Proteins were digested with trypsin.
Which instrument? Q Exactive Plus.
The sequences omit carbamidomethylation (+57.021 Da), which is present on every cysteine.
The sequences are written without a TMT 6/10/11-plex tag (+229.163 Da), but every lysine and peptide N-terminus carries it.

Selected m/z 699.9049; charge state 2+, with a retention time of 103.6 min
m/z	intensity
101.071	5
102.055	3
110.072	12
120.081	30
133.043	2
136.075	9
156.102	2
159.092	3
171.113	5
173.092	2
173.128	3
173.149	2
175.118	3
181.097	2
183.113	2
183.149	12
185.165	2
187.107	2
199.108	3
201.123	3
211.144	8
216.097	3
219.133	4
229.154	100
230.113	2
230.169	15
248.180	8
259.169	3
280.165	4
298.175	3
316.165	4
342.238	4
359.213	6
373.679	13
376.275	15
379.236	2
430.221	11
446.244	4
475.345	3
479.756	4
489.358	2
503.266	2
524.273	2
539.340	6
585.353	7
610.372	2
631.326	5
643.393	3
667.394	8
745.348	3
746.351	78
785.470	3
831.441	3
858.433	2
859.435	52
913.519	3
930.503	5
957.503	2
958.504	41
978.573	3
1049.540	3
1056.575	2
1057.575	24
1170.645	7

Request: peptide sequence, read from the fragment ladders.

The precursor appears at m/z 699.9049 with charge 2+; its neutral mass is 1397.795 Da.

Stepping through the b ions from the N-terminus, beginning from a proton (1.007):
b1 359.213: +358.206 = E with the terminal +229.16
b2 446.244: +87.031 = S
b3 503.266: +57.022 = G
b4 631.326: +128.060 = Q
b5 746.351: +115.025 = D
b6 859.435: +113.084 = L/I
b7 958.504: +99.069 = V
b8 1057.575: +99.071 = V
Between the last b ion and the whole peptide (MH+ - H2O): 323.22 = residues not identified by this step

That gives ESGQDLVV[323.22]; these steps do not settle the rest. Any L could be I.

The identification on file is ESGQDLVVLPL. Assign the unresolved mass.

323.22 Da is LPL, whose residues add up to 323.221.
Whole peptide: calculated 1397.797 Da, measured 1397.795.

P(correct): 99%
Ion assignments:
229.154: y2
746.351: b5
859.435: b6
958.504: b7
1057.575: b8
230.169: intact tag
211.144: y2-H2O
359.213: b1
631.326: b4
101.071: immonium Q
930.503: a7
446.244: b2
342.238: y3
102.055: immonium E
831.441: a6
503.266: b3